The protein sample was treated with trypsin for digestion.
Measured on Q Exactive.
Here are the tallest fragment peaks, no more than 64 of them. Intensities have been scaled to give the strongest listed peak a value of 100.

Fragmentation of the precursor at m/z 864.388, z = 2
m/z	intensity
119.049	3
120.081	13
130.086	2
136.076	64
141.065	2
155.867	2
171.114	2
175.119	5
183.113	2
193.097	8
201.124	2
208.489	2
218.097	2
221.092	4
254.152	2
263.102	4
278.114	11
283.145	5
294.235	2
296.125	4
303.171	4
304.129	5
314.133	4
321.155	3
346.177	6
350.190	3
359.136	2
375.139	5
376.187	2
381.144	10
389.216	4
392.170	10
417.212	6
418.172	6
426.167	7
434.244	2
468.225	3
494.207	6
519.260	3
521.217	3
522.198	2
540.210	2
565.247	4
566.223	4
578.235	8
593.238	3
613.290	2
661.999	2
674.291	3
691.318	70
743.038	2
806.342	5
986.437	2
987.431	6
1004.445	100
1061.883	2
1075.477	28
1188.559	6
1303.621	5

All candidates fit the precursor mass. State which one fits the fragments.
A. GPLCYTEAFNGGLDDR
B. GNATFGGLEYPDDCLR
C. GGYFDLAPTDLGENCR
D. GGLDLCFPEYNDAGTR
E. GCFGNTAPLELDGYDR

C, sequence GGYFDLAPTDLGENCR.

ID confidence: 99%
Peak annotations: 120.081 is imm. F | 136.076 is imm. Y | 171.114 is int(LG) | 175.119 is y1 | 193.097 is int(GY-CO) | 221.092 is int(GY) | 263.102 is int(FD) | 278.114 is b3 | 296.125 is int(PTD-H2O) | 314.133 is int(PTD) | 375.139 is y3-NH3 | 376.187 is int(FDL) | 392.170 is y3 | 426.167 is int(YFD) | 494.207 is y9-NH3²⁺ | 521.217 is y4 | 522.198 is b5-H2O | 540.210 is b5 | 578.235 is y5 | 674.291 is y6-NH3 | 691.318 is y6 | 806.342 is y7 | 986.437 is y9-H2O | 987.431 is y9-NH3 | 1004.445 is y9 | 1075.477 is y10 | 1188.559 is y11